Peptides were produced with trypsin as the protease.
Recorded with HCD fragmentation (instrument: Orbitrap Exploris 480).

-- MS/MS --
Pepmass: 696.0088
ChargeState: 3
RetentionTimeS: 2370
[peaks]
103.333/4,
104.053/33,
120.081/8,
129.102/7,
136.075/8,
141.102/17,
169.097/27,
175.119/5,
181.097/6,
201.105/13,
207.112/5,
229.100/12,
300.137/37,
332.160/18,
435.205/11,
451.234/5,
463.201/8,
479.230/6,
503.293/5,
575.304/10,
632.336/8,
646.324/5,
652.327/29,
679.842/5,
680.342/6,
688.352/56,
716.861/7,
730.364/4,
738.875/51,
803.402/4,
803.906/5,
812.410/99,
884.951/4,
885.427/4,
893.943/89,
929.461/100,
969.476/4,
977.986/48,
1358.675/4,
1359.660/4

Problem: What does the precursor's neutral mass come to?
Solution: A neutral mass of 2085.005 Da follows from (m/z − 1.00728) × 3.

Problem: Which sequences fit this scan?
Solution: MPAYFTPEFVRDEIASGR - 99%

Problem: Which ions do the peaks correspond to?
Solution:
y16^2 929.461
y14^2 812.410
y15^2 893.943
y12^2 688.352
y13^2 738.875
y17^2 977.986
b3 300.137
Imm-M 104.053
y17^3 652.327
int(PA) 169.097
int(PAY) 332.160
int(PA-CO) 141.102
a2 201.105
b2 229.100
a4 435.205
y10^2 575.304
Imm-F 120.081
y6 632.336
Imm-Y 136.075
b4 463.201
y12-NH3^2+i 680.342
int(PAYF) 479.230
y14-H2O^2+i 803.906
y5 503.293
y12-NH3^2 679.842
y1 175.119
y14-H2O^2 803.402
y12-NH3 1358.675
y13-NH3^2 730.364
y15-NH3^2 885.427
y17-NH3^2 969.476